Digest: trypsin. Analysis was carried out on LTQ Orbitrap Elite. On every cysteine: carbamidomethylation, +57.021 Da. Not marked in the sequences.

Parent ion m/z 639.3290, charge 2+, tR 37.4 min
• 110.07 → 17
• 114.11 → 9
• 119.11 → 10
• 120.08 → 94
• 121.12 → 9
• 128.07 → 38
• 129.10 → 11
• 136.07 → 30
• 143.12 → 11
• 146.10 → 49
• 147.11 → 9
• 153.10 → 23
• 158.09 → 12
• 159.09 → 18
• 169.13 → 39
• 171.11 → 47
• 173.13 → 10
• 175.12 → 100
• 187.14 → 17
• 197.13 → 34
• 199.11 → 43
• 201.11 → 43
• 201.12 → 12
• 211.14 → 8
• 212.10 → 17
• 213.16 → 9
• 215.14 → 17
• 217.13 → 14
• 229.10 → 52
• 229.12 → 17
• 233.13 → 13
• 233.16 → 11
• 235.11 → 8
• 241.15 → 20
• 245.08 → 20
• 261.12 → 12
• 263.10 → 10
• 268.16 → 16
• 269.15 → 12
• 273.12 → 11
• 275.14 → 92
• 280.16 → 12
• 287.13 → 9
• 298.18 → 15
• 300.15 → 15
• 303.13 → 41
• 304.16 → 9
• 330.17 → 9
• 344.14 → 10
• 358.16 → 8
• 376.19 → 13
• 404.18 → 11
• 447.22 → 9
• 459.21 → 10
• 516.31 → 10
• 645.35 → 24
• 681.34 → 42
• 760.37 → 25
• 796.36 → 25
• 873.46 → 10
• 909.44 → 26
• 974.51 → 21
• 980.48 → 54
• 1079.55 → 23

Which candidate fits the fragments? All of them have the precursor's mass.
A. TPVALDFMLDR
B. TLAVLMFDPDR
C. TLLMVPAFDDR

TPVALDFMLDR, labeled A.

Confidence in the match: high, 99%
Peak labels:
F immonium: 120.08
y1-NH3: 158.09
a2: 171.11
y1: 175.12
b2: 199.11
int PVA: 268.16
y2-NH3: 273.12
b3-H2O: 280.16
b3: 298.18
int ALD: 300.15
int LDF: 376.19
int ALDF: 447.22
y5: 681.34
y6: 796.36
y7: 909.44
y8: 980.48
y9: 1079.55